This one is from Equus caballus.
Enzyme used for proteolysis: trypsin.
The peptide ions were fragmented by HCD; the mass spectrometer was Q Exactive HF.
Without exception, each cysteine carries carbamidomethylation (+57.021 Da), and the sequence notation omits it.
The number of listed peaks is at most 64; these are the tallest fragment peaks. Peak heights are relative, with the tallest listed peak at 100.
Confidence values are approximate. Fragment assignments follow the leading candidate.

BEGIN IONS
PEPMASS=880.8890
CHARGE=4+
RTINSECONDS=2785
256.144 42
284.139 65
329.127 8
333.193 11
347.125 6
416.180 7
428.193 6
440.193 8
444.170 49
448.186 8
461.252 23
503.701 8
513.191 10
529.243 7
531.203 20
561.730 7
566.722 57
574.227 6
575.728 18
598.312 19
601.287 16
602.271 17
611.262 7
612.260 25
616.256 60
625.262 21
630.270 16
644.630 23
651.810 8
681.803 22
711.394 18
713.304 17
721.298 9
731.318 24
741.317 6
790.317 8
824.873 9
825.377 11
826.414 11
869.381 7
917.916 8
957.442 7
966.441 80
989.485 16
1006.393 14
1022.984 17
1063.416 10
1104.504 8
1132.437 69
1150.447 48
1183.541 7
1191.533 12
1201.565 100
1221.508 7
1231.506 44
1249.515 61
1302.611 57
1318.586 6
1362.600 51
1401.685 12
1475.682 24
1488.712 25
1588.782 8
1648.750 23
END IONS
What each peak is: no assignments
Assignment: unidentified